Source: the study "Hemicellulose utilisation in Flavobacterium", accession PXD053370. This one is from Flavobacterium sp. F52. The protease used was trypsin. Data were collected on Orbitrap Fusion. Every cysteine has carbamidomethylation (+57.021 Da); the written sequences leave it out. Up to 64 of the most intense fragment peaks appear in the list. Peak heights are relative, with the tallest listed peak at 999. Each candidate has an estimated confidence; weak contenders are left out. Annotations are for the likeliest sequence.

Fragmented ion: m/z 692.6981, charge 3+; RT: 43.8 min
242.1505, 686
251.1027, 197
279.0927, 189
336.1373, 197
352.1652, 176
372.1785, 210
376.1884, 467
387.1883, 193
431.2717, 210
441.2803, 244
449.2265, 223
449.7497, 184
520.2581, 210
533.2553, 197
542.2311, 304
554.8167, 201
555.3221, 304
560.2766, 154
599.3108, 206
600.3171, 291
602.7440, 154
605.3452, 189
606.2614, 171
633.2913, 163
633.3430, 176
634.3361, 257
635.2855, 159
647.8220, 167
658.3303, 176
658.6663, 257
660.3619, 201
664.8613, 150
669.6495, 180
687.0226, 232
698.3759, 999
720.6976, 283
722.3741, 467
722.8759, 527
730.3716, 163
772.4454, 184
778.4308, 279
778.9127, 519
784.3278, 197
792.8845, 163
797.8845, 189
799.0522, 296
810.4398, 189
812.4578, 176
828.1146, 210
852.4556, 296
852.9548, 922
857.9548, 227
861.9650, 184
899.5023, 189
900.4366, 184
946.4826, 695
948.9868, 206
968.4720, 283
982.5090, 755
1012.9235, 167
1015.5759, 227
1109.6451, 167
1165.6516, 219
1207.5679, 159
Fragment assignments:
599.3108	y5
698.3759	y6 +V
449.7497	y8(2+) +SI
554.8167	y10(2+) +PL
1165.6516	y11 +G
664.8613	y12(2+) +Y
722.3741	y13(2+) +D
778.9127	y14(2+) +I
852.4556	y15(2+) +F
946.4826	y17(2+) +GM
242.1505	b3 +LAG
520.2581	b5 +MF
633.3430	b6 +I
968.4720	b9 +DYG
730.3716	b7-H2O
605.3452	a6
687.0226	parent-NH3(3+)
336.1373	internal GMF
722.8759	y13(2+) M+1
Shortlist:
* LAGMFIDYGPLSIVVDHTK - very strong
PTMs: none; Formula: C96H150N22O27S; Monoisotopic mass: 2075.0761 Da; Precursor error: -1.8 ppm; Explained intensity: 38%; Bonds covered: 11 of 18; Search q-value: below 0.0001; Measured neutral mass: 2075.072 Da